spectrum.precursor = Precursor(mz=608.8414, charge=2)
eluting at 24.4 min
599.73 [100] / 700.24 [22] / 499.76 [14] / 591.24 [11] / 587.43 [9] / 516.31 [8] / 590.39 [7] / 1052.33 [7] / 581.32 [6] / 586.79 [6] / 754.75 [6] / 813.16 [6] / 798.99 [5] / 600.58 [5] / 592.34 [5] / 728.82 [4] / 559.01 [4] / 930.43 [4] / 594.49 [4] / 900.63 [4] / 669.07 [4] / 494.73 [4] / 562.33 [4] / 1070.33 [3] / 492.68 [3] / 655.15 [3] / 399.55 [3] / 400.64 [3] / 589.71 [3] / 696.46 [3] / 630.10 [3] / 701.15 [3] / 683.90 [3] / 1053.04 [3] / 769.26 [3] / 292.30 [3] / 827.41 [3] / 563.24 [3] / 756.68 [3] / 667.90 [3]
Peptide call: QASMVLAAQAVK
Assignment confidence: high
Mass error: +3.0 ppm
From protein: Phosphate acyltransferase (plsX, A0A2T5IAE9)
Observed mass: 1215.668 Da
Residues whose order the peaks leave open: Q1-S3, M4-V5, A8-K12
Peaks accounted for:
516.31: y5
587.43: y6
700.24: y7
930.43: y9
630.10: b6
599.73: prec-H2O(2+)

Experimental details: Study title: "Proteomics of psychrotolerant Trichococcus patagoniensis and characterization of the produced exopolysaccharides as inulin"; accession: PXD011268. Taxonomy: Trichococcus patagoniensis. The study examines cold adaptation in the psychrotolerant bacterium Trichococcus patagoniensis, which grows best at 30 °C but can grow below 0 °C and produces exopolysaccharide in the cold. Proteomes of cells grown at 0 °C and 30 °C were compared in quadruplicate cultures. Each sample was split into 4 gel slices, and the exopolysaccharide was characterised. Conditions of this sample: strain: DSM 18806T; material: cells; treatment: growth at 0 °C; extract: French press lysate, in-gel tryptic digest; fraction: gel slice c. Proteolysis: trypsin. Instrument and fragmentation method: LTQ Orbitrap, CID. Fragment masses are of low resolution, good to about 0.5 m/z.